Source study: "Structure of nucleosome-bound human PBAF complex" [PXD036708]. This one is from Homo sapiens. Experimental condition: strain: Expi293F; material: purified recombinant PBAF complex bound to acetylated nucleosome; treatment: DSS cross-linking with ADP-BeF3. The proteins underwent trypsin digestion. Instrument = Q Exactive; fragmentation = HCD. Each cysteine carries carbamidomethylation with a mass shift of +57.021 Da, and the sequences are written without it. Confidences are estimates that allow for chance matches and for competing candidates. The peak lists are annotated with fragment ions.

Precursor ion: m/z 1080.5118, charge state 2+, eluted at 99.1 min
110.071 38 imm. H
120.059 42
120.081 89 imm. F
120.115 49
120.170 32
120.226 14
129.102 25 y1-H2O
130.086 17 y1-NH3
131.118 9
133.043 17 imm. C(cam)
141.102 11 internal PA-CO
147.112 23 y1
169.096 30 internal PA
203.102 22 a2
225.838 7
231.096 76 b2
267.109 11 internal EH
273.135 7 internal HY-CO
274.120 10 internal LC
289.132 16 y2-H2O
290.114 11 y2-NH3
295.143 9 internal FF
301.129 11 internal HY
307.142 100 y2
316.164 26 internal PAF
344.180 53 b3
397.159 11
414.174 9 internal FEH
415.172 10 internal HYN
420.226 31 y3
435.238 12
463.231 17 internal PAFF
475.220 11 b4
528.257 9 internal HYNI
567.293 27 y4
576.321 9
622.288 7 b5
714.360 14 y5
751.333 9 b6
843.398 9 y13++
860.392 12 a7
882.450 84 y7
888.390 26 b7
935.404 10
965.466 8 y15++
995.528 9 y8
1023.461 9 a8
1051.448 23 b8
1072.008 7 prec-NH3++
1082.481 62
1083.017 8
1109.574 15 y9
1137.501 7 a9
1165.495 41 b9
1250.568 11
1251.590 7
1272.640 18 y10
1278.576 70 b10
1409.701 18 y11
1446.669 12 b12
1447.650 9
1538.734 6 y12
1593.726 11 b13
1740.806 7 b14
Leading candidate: TELMFEHYNIPAFFLCK
Estimated confidence: confident
Calculated monoisotopic mass: 2159.0220 Da
Precursor error: -6.0 ppm
Protein match: Actin-like protein 6A (ACTL6A, O96019)
Species: Homo sapiens